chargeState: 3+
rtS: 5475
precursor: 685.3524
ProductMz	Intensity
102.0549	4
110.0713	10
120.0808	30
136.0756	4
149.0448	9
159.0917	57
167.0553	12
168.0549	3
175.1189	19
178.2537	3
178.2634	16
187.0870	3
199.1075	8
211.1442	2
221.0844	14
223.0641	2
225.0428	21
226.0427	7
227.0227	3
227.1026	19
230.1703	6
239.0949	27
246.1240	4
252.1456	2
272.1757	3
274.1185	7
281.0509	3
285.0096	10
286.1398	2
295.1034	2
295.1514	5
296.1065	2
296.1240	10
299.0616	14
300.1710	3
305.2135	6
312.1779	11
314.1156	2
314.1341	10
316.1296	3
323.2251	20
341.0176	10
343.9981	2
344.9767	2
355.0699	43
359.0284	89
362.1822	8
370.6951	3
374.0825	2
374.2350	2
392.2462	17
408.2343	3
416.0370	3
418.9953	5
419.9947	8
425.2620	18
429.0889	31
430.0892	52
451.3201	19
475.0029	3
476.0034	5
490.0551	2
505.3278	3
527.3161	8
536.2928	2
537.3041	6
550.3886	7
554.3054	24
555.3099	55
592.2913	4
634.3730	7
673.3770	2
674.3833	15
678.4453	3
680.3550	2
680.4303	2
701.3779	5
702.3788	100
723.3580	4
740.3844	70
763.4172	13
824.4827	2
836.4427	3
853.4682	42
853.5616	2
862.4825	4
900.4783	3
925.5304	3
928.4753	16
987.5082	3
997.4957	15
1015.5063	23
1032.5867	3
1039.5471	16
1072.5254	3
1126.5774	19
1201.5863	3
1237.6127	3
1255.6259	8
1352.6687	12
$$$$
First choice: [TMTpro]-SYFPESWLWEIHR [very strong]
Monoisotopic mass: 2053.0382 Da
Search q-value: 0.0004
Protein match: Complement C5 (C5, P06684)
Protein positions: 771-783
Observed mass: 2053.035 Da
Order taken from the database: none
Fragment matches:
- imm(E), 102.05
- imm(H), 110.07
- imm(F), 120.08
- imm(Y), 136.08
- imm(W), 159.09
- y1, 175.12
- int PE-CO, 199.11
- int PE, 227.10
- int SW-CO, 246.12
- int WL-CO, 272.18
- int SW, 274.12
- y2-NH3, 295.15
- int PES-H2O, 296.12
- int WL, 300.17
- cleaved tag, 305.21
- y2, 312.18
- int PES, 314.13
- int WE, 316.13
- y5-NH3^2, 362.18
- y5^2, 370.70
- b1, 392.25
- y3-NH3, 408.23
- y3, 425.26
- a2, 527.32
- y4-H2O, 536.29
- b2-H2O, 537.30
- y4, 554.31
- b2, 555.31
- a3, 674.38
- b3, 702.38
- y5-NH3, 723.36
- y5, 740.38
- y6-NH3, 836.44
- y6, 853.47
- a5, 900.48
- b5, 928.48
- a6, 987.51
- b6-H2O, 997.50
- b6, 1015.51
- y7, 1039.55
- y8, 1126.58
- b7, 1201.59
- y9-H2O, 1237.61
- y9, 1255.63
- y10, 1352.67

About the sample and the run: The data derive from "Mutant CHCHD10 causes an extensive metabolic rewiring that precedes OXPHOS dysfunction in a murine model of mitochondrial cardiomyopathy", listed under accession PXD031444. This sample is of Mus musculus origin. Enzyme: trypsin. Precursors were fragmented using HCD; instrument: Orbitrap Fusion Lumos.